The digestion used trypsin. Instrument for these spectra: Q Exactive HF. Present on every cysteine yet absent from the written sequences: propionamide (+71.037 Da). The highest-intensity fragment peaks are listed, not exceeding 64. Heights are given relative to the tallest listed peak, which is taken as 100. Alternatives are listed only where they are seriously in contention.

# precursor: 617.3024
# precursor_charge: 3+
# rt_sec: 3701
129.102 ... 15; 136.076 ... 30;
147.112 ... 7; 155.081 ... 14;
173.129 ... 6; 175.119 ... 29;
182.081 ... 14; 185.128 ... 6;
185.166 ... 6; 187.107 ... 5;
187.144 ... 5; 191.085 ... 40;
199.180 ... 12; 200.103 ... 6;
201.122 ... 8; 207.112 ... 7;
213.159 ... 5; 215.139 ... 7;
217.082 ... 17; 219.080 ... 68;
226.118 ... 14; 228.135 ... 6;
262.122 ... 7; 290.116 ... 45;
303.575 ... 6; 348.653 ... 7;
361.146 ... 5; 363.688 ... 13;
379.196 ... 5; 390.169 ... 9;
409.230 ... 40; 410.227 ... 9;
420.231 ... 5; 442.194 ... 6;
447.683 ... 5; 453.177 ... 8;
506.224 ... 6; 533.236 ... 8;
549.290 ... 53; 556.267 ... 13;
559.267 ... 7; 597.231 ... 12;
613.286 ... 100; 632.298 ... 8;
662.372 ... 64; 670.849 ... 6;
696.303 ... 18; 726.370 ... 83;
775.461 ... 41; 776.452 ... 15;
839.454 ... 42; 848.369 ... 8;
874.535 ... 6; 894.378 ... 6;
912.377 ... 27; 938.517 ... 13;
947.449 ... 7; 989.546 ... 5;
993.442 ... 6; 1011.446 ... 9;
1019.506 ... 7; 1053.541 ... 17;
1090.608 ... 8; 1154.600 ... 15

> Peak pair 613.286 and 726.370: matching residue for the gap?
Measured gap 113.084 versus residue mass 113.084: a match to leucine or isoleucine (L/I).

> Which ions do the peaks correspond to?
136.076 -> Imm-Y, 155.081 -> b2-CH4SO, 173.129 -> internal VT-CO, 175.119 -> y1, 185.166 -> internal VI-CO, 191.085 -> a2, 201.122 -> internal VT, 213.159 -> internal VI, 217.082 -> internal TD, 219.080 -> b2, 226.118 -> b3-CH4SO, 262.122 -> a3, 290.116 -> b3, 363.688 -> y6^2+, 409.230 -> y3, 420.231 -> y7^2+, 453.177 -> b4, 533.236 -> b6-CH4SO, 549.290 -> y5-CH4SO, 556.267 -> y4, 597.231 -> b6, 613.286 -> y5, 632.298 -> b7-CH4SO, 662.372 -> y6-CH4SO, 696.303 -> b7, 726.370 -> y6, 775.461 -> y7-CH4SO, 839.454 -> y7, 912.377 -> b9, 938.517 -> y8, 947.449 -> b10-CH4SO, 989.546 -> y9-CH4SO, 993.442 -> b10-H2O, 1011.446 -> b10, 1053.541 -> y9, 1154.600 -> y10

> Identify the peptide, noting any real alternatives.
#1 M[+15.9949]AAYSGVTDVIIGM[+15.9949]PHR, confident

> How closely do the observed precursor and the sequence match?
The theoretical m/z is 617.3027, which gives an error of -0.5 ppm.